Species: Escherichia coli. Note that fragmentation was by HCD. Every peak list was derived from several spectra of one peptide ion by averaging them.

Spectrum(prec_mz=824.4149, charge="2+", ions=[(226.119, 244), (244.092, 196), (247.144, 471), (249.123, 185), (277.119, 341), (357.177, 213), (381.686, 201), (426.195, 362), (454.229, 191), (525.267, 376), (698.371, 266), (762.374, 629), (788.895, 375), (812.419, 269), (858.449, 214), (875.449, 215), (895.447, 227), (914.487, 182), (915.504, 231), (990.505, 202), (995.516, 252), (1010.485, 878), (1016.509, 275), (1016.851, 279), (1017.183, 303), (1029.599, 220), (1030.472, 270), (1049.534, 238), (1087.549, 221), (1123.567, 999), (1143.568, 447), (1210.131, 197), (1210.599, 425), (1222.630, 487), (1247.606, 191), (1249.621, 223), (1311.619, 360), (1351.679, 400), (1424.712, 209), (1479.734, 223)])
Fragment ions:
895.447: y7
1010.485: y8 +D
1123.567: y9 +I
1222.630: y10 +V
1351.679: y11 +E
1479.734: y12 +Q
788.895: y13 2+ +P
426.195: b4
525.267: b5 +V
995.516: b9
357.177: int QEV
454.229: int PQEV
Top hit: APQEVIDELETTFR
Est. probability: 0.99
Monoisotopic mass: 1646.8152 Da